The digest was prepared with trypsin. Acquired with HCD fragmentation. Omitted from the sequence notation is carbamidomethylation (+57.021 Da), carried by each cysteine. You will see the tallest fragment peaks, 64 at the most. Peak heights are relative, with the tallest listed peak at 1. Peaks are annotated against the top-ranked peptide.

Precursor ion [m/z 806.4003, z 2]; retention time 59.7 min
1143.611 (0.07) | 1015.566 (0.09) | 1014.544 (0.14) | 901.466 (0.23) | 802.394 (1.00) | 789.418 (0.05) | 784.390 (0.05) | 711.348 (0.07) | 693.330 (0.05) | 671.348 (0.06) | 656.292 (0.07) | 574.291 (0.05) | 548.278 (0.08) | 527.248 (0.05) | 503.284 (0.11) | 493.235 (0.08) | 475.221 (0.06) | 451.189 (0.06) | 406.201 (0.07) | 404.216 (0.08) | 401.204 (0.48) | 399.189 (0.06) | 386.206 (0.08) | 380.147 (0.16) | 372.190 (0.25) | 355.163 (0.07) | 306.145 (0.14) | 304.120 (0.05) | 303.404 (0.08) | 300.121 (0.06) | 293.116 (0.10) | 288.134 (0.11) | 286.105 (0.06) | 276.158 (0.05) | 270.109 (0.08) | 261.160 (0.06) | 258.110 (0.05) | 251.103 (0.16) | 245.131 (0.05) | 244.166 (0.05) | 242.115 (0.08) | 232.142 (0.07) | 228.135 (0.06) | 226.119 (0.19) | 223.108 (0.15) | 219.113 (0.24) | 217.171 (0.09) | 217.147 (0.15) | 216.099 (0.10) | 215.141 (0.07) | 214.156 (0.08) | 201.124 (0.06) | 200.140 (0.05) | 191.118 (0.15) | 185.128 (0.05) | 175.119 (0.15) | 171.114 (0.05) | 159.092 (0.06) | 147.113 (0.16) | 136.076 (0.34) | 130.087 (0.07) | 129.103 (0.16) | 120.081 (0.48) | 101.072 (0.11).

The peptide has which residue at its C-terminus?
Lysine (K).

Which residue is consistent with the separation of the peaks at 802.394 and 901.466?
That is a gap of 99.072, so it matches valine (V) (residue mass 99.068).

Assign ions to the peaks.
  147.113 y1
  802.394 y7
  901.466 y8
  1014.544 y9
  219.113 b2
  306.145 b3
  129.103 y1-H2O
  130.087 y1-NH3
  372.190 y3-H2O
  784.390 y7-H2O
  288.134 b3-H2O
  693.330 b6-H2O
  191.118 a2
  200.140 int. VQ-CO
  223.108 int. SY-CO
  228.135 int. VQ
  251.103 int. SY
  293.116 int. YE
  380.147 int. SYE
  406.201 int. YEL
  656.292 int. PTDVQD
  101.072 Imm-Q
  120.081 Imm-F
  136.076 Imm-Y

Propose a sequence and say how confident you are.
  FASYELVPTDVQDK: 0.99